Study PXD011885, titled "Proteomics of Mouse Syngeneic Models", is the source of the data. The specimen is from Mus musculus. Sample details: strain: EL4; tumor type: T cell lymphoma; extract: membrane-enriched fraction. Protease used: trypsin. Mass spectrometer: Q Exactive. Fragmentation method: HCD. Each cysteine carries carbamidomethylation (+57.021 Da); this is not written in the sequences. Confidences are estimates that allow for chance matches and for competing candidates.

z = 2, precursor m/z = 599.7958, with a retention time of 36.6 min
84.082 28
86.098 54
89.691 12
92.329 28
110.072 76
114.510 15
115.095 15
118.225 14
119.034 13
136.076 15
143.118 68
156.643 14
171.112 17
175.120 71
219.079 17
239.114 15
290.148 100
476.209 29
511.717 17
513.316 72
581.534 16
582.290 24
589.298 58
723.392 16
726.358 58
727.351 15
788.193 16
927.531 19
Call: GLNSTHIADDR 99%
Precursor mass error: +2.7 ppm | Share of listed intensity explained: 60% | Bonds covered: 6 of 10 | Taxon: Mus musculus | Neutral mass: 1197.577 Da | Order not fixed by the main ion series: G1-L2, N3-T5, A8-D9
Peak annotations:
175.120 y1
290.148 y2
476.209 y4
589.298 y5
726.358 y6
171.112 b2
143.118 a2
239.114 int. TH
86.098 imm(L/I)
110.072 imm(H)